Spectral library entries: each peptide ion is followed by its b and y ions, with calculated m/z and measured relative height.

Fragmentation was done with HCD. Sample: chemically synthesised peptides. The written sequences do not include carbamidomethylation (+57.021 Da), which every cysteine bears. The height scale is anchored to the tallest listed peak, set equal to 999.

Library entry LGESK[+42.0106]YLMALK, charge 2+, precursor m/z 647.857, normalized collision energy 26
147.113 380 y1
171.113 390 b2
260.197 260 y2
300.155 310 b3
331.234 440 y3
387.187 120 b4
454.767 70 y7^2+
462.274 539 y4
498.283 240 y8^2+
557.293 140 b5
562.805 150 y9^2+
575.359 420 y5
591.315 250 y10^2+
720.356 120 b6
738.422 939 y6
833.440 120 b7
908.527 440 y7
964.481 110 b8
995.559 999 y8
1035.518 170 b9
1124.602 280 y9
1148.602 110 b10
1181.623 769 y10

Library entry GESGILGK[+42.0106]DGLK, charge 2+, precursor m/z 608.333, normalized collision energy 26
147.113 50 y1
187.071 220 b2
260.197 10 y2
274.103 90 b3
317.218 70 y3
331.125 110 b4
386.732 50 y7^2+
432.245 80 y4
443.274 30 y8^2+
444.209 220 b5
471.785 10 y9^2+
515.301 130 y10^2+
557.293 110 b6
602.351 80 y5
614.314 10 b7
659.372 939 y6
772.456 999 y7
784.420 10 b8
885.540 90 y8
942.562 150 y9
1029.594 180 y10

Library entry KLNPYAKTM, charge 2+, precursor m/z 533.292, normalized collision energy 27
150.058 218 y1
242.186 195 b2
251.106 999 y2
355.681 46 y6^2+
356.229 425 b3
379.201 230 y3
408.242 23 b7^2+
412.702 69 y7^2+
458.766 815 b8^2+
469.244 23 y8^2+
613.301 69 y5
616.345 103 b5
687.382 413 b6
710.354 758 y6
815.477 872 b7
824.397 482 y7
916.525 57 b8
937.481 241 y8

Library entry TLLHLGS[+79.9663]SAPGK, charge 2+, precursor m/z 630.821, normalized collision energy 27
147.113 320 y1
204.134 130 y2
215.139 609 b2
301.187 999 y3
372.224 470 y4
465.282 629 b4
467.213 450 y9^2+
523.755 460 y10^2+
578.366 659 b5
635.388 140 b6
683.276 450 y7
796.360 549 y8
933.419 350 y9
960.455 120 b9
1114.529 110 b11

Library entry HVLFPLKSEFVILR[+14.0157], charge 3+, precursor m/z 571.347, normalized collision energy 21
189.135 20 y1
237.135 370 b2
297.674 20 b5^2+
302.219 20 y2
350.219 60 b3
415.303 80 y3
418.263 30 b7^2+
461.779 100 b8^2+
497.287 140 b4
503.308 90 y8^2+
514.371 80 y4
526.300 140 b9^2+
599.835 70 b10^2+
608.377 180 y10^2+
649.369 40 b11^2+
661.440 190 y5
681.911 160 y11^2+
707.424 290 b6
738.453 999 y12^2+
787.987 250 y13^2+
790.482 80 y6
835.519 20 b7
877.514 270 y7

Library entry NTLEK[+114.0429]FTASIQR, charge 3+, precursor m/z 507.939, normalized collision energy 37
175.119 340 y1
216.098 240 b2
303.178 260 y2
329.182 70 b3
416.262 230 y3
503.294 999 y4
532.796 30 y8^2+
574.331 999 y5
597.317 90 y9^2+
675.378 909 y6
822.447 599 y7
1064.585 70 y8
1193.627 30 y9

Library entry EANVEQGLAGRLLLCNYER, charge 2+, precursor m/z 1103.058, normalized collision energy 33
175.119 849 y1
201.087 70 b2
304.162 90 y2
315.130 569 b3
414.198 190 b4
467.225 120 y3
543.241 100 b5
581.268 150 y4
728.321 70 b7
739.401 100 y12^2+
741.298 220 y5
767.912 170 y13^2+
831.941 999 y14^2+
854.383 270 y6
896.462 110 y15^2+
912.442 40 b9
945.996 120 y16^2+
967.467 220 y7
1003.018 80 y17^2+
1038.536 809 y18^2+
1080.551 420 y8
1125.565 170 b11
1238.649 40 b12
1293.673 40 y10
1351.733 130 b13
1464.817 120 b14
1738.891 60 b16

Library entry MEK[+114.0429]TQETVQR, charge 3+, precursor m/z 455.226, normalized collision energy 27
175.119 150 y1
201.627 30 y3^2+
252.150 40 y4^2+
261.090 180 b2
303.178 440 y2
366.671 70 b5^2+
402.246 599 y3
431.192 40 b6^2+
481.716 50 b7^2+
503.228 90 b3
503.294 999 y4
552.294 220 y8^2+
604.276 70 b4
616.815 110 y9^2+
632.336 709 y5
732.334 60 b5
760.395 130 y6
861.442 140 y7
962.425 40 b7

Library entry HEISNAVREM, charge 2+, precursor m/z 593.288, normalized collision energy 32
267.109 749 b2
380.193 120 b3
435.202 40 y3
454.241 20 b8^2+
467.225 20 b4
518.762 50 b9^2+
534.270 60 y4
581.268 20 b5
605.308 60 y5
652.305 30 b6
719.350 100 y6
806.383 519 y7
919.467 999 y8
1048.509 589 y9